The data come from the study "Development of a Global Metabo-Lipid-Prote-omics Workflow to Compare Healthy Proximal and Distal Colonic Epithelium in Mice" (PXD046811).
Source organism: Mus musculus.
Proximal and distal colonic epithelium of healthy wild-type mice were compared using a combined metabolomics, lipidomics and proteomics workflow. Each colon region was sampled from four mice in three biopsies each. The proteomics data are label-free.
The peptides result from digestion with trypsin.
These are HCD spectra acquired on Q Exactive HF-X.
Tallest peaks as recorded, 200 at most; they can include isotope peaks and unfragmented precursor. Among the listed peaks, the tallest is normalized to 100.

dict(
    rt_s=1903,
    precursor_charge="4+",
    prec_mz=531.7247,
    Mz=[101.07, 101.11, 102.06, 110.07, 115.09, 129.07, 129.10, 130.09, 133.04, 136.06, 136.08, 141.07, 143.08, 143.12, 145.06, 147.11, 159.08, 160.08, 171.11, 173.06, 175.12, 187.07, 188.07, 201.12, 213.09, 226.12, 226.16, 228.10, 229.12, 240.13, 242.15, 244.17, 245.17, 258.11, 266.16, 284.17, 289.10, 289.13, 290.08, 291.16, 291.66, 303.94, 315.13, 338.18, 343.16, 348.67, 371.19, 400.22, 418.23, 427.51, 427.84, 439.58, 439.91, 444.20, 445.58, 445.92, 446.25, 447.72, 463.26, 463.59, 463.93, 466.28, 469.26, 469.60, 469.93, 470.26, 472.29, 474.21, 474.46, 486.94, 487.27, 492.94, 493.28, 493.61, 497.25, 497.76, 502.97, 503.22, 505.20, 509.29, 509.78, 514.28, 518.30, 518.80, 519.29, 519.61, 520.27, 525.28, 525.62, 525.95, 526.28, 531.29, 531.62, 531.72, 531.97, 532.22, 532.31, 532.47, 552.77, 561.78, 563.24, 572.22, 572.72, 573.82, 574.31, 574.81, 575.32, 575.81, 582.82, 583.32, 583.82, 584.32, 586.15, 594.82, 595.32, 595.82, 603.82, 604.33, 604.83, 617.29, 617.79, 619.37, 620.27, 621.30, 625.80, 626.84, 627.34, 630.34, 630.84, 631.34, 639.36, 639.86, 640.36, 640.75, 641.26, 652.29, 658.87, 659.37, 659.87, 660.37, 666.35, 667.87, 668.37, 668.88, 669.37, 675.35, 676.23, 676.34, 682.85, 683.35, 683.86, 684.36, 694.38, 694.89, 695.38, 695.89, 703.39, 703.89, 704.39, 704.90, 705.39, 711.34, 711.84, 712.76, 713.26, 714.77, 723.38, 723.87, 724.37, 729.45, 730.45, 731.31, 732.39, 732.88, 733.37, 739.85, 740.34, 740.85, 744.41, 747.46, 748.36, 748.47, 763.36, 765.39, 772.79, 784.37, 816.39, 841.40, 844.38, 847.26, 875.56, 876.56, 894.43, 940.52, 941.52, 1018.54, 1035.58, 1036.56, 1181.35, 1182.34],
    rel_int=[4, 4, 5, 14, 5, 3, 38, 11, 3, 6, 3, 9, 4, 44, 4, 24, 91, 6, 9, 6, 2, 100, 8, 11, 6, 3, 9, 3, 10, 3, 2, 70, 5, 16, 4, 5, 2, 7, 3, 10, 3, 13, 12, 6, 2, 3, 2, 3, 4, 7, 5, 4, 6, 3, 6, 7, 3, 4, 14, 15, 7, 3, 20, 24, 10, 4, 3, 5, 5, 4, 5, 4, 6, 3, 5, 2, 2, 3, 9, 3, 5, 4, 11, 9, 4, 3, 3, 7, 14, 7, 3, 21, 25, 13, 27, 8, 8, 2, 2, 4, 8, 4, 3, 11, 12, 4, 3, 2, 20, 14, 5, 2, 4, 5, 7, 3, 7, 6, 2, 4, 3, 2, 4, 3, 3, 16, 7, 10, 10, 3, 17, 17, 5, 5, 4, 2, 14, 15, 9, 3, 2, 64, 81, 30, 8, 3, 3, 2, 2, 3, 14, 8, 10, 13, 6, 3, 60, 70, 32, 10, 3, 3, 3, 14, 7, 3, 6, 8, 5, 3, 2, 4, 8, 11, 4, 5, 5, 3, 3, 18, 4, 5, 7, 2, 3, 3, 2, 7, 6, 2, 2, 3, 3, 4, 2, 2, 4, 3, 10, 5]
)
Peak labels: immonium K 101.11 | immonium H 110.07 | immonium C(cam) 133.04 | immonium Y 136.08 | y1 175.12 | y4²⁺ 291.16 | y4²⁺ 13C 291.66 | y2 338.18 | y5²⁺ 348.67 | y10³⁺ 427.51 | y10³⁺ 13C 427.84 | y3 466.28 | y16⁴⁺ 474.21 | y16⁴⁺ 13C 474.46 | y17⁴⁺ 502.97 | y17⁴⁺ 13C 503.22 | p⁴⁺ 531.72 | y9²⁺ 572.22 | y9²⁺ 13C 572.72 | y10²⁺ 640.75 | y10²⁺ 13C 641.26 | b13²⁺ 714.77 | a8 816.39 | b8 844.38
Putative IDs:
- DDDRTAGIHGDC[Carbamidomethyl]DDDKYR (strong, 90%)
Formula: C83H126N28O36S
Theoretical neutral mass: 2122.8610 Da
Precursor error: +4.1 ppm
Explained intensity: 6%
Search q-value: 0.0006
Observed mass: 2122.870 Da
Residues the ladder does not order: D3-I8, G10-D13
Probable co-eluting peptide: DAAGLEC[Carbamidomethyl]KPRPLHK (3+, m/z 531.29): y1 147.11 | b2 187.07 | b3 258.11 | y2 284.17 | b4 315.13 | y6 747.46 | y7 875.56